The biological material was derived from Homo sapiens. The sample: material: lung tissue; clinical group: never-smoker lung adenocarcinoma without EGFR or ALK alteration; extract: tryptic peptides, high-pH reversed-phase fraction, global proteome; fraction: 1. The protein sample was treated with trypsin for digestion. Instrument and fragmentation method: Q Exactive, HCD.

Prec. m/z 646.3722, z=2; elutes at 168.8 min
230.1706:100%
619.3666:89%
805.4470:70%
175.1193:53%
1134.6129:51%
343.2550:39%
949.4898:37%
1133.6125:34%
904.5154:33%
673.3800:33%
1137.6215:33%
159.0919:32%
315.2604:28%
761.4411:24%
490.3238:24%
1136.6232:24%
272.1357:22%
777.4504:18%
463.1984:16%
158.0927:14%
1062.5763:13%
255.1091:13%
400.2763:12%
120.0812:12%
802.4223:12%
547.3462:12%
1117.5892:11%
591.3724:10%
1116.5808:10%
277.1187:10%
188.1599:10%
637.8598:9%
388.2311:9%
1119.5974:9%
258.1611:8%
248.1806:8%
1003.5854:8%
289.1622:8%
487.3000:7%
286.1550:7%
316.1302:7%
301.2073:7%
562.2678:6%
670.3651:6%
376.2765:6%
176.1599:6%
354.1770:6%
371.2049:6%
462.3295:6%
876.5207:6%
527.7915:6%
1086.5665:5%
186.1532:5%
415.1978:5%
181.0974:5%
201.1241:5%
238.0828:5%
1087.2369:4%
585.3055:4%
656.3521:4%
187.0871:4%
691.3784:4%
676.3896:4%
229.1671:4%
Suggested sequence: [TMT6plex]-LFEWVVNR
Match probability: 99%
PTMs: a TMT 6/10/11-plex tag on the N-terminus
Formula: C59[13C]4H95N14[15N]O14
Theoretical neutral mass: 1290.7287 Da
Precursor error: +0.9 ppm
Explained intensity: 68%
Protein match: Unconventional myosin-Ig (MYO1G, B0I1T2)
Precursor neutral mass: 1290.730 Da
Residues the ladder does not order: none
Fragment matches: [(120.0812, "imm(F)"), (158.0927, "y1-NH3"), (159.0919, "imm(W)"), (175.1193, "y1"), (230.1706, "cleaved tag"), (258.1611, "internal-WV-CO"), (272.1357, "y2-NH3"), (277.1187, "internal-FE"), (286.1550, "internal-WV"), (289.1622, "y2"), (315.2604, "a1"), (316.1302, "internal-EW"), (343.2550, "b1"), (371.2049, "y3-NH3"), (388.2311, "y3"), (415.1978, "internal-EWV"), (462.3295, "a2"), (463.1984, "internal-FEW"), (487.3000, "y4"), (490.3238, "b2"), (562.2678, "internal-FEWV"), (591.3724, "a3"), (619.3666, "b3"), (637.8598, "parent-NH3^2+"), (656.3521, "y5-NH3"), (673.3800, "y5"), (777.4504, "a4"), (802.4223, "y6"), (805.4470, "b4"), (876.5207, "a5"), (904.5154, "b5"), (949.4898, "y7"), (1003.5854, "b6")]